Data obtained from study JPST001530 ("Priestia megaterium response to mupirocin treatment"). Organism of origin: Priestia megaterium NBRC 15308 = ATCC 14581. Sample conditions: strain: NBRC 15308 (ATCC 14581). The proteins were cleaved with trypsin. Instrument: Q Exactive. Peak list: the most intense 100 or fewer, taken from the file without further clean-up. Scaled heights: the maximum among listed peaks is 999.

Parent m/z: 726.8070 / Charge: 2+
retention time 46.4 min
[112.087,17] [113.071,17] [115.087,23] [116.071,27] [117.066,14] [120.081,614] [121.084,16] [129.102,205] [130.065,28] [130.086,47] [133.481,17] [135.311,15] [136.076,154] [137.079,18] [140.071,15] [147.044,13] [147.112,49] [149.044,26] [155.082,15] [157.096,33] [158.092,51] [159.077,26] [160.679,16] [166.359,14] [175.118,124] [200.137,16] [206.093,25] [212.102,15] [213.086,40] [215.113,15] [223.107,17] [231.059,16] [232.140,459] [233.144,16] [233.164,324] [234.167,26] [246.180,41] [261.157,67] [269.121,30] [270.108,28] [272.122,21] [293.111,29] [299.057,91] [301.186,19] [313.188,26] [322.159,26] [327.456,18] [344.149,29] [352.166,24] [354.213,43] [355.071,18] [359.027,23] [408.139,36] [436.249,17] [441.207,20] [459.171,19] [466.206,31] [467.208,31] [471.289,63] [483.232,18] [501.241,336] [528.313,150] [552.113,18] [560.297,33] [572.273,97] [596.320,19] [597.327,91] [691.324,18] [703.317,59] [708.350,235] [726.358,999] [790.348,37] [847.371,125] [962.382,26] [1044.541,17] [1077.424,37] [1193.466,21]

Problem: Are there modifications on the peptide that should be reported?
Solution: No modification to report.

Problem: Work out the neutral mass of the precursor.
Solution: With 1.00728 as the proton mass, (m/z − 1.00728) × 2 = 1451.599 Da.

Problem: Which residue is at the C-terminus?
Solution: Arginine, written R.

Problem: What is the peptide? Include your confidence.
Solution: FLDDDGSMAPGDGR
Assignment confidence: confident
Next best: none

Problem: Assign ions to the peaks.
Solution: [(112.087, "R-NH3 immonium"), (120.081, "F immonium"), (121.084, "F immonium M+1"), (155.082, "PG internal"), (158.092, "y1-NH3"), (175.118, "y1"), (215.113, "y2-NH3"), (231.059, "DD internal"), (232.140, "y2"), (233.144, "y2 M+1"), (233.164, "a2"), (234.167, "a2 M+1"), (261.157, "b2"), (270.108, "PGD internal"), (352.166, "y7²⁺"), (459.171, "LDDD internal"), (483.232, "y5-H2O"), (501.241, "y5"), (572.273, "y6"), (703.317, "y7"), (790.348, "y8"), (847.371, "y9"), (1077.424, "y11")]

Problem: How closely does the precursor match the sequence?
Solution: The deviation from the calculated m/z of 726.8066 is +0.5 ppm.

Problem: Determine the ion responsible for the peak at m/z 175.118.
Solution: The identity of the m/z 175.118 peak is y1: the last residue (R), charge 1+.